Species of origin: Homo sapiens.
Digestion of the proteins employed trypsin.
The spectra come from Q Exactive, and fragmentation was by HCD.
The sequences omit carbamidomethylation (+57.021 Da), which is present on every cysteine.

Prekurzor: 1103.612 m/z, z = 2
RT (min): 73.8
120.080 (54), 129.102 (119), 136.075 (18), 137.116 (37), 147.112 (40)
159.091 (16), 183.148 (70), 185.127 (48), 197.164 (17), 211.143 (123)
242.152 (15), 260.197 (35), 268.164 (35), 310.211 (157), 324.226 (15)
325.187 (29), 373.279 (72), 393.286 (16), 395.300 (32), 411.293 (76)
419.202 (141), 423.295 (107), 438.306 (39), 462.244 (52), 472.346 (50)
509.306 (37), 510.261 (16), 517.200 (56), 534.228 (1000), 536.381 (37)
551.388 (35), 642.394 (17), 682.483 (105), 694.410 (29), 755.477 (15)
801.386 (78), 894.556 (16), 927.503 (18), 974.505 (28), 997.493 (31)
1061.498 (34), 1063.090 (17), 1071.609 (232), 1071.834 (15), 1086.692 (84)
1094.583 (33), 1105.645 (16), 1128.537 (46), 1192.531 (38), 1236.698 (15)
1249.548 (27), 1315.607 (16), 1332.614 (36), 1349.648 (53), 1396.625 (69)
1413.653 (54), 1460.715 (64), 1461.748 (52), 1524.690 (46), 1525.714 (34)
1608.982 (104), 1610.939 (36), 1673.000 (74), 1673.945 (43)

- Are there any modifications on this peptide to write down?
  Yes. To be listed: oxidation on M8.

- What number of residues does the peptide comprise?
  19 amino acid residues.

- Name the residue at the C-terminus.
  K (lysine).

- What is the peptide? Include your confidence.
  RFDDPGLM(+15.99)LMGFKPLVLLK [0.95]

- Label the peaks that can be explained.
  immonium F at 120.080, y1-H2O at 129.102, y1 at 147.112, int. PL-CO at 183.148, int. PL at 211.143, y2 at 260.197, int. PGL at 268.164, int. PLV at 310.211, y3 at 373.279, b3 at 419.202, int. PLVL at 423.295, int. KPLV at 438.306, y4 at 472.346, b4-NH3 at 517.200, b4 at 534.228, int. PLVLL at 536.381, y6 at 682.483, b7 at 801.386, b9 at 1061.498, parent-CH4SO(2+) at 1071.609, parent-H2O(2+) at 1094.583, b10 at 1192.531, b11 at 1249.548, b12 at 1396.625, y15-CH4SO at 1608.982, y15 at 1673.000

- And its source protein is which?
  X-ray repair cross-complementing protein 6 (XRCC6, P12956), residues 339 to 357.

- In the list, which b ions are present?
  b3, b4, b7, b9, b10, b11 and b12.

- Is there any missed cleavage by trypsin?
  n = 1; after R1.